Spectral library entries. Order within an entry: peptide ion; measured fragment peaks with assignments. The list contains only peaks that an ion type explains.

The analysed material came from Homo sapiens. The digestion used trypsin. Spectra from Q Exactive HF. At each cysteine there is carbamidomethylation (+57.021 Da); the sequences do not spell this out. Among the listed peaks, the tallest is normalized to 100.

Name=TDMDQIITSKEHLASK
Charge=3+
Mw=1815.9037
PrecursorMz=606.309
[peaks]
(101.071,18%) "Imm-Q"
(104.053,37%) "Imm-M"
(110.072,16%) "Imm-H"
(129.102,100%) "y1-H2O"
(130.086,13%) "y1-NH3"
(147.113,16%) "y1"
(189.087,69%) "a2"
(217.081,79%) "b2"
(219.080,19%) "internal-DM-CO"
(234.145,14%) "y2"
(244.093,40%) "internal-DQ"
(247.074,18%) "internal-DM"
(305.182,14%) "y3"
(357.176,32%) "internal-DQI"
(375.133,50%) "internal-MDQ"
(500.775,11%) "y9^2"
(555.319,14%) "y5"
(669.378,17%) "y12-NH3^2"
(735.398,16%) "y13^2"
(800.915,14%) "y14^2"
(858.426,9%) "y15^2"
(899.497,13%) "y8"
(1000.538,53%) "y9"
(1113.618,53%) "y10"
Assignment confidence: 99%